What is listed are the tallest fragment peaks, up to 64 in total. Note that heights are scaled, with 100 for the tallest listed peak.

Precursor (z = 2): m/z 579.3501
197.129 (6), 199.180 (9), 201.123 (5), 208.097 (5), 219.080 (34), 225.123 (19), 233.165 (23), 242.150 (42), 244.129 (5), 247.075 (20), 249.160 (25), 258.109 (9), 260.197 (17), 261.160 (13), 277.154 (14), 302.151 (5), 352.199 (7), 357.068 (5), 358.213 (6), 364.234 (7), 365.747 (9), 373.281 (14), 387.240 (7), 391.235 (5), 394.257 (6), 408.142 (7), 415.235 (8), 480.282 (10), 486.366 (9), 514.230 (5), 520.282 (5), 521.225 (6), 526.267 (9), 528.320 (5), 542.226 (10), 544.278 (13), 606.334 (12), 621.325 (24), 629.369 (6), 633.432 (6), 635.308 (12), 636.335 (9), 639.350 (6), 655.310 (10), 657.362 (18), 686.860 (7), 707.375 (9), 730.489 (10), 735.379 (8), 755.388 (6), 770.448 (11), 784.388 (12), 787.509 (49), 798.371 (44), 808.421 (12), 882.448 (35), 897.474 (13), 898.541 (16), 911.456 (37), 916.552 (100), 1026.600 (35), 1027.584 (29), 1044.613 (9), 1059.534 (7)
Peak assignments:
mz,ion
260.197,y2 +IK
373.281,y3 +I
486.366,y4 +L
633.432,y5 +F
730.489,y6 +P
365.747,y6^2+
787.509,y7 +G
394.257,y7^2+
916.552,y8 +E
1044.613,y9 +Q
242.150,b2 +IQ
898.541,y8-18
1026.600,y9-18
1027.584,y9-17
225.123,b2-17
655.310,b6-17
302.151,GPF internal
358.213,PFL internal
415.235,GPFL internal
Ranking:
1) IQEGPFLIIK: firm, 99%
Molecular formula: C56H92N12O14
Calculated monoisotopic mass: 1156.6856 Da
Error: +0.0 ppm
Intensity explained: 42%
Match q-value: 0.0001
Protein's organism: Saccharomyces cerevisiae
Order taken from the database: I9-K10

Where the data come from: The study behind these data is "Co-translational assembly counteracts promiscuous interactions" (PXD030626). Organism: Saccharomyces cerevisiae. Sample conditions: material: affinity pull-down eluate. Proteolytic enzyme: trypsin. Acquired on Orbitrap Fusion Lumos. The software merged each recognised isotope cluster into one peak at charge 1.